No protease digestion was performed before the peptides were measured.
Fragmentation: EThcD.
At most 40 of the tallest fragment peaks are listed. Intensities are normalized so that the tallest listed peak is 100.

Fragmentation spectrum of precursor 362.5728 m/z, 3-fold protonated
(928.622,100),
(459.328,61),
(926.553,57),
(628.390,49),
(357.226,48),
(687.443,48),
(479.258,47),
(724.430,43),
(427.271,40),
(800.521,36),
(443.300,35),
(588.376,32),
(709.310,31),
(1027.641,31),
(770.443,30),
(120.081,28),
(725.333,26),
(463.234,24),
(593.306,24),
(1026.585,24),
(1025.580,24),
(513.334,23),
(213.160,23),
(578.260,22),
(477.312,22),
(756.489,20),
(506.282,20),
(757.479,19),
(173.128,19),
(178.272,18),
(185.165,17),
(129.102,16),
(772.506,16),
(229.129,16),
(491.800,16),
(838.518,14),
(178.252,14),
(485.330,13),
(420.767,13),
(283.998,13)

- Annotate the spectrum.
  a2 173.128 | y7++ 443.300 | c4 459.328 | c5 588.376 | z5 628.390 | c6 687.443 | z6 756.489 | y6 772.506 | c7 800.521 | c8 928.622

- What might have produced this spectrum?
  TVIKEVLKR
Probability correct: 99%

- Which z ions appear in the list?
  z5 and z6.

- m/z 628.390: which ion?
  That peak, m/z 628.390, is z5: the last 5 residues (EVLKR), charge 1+.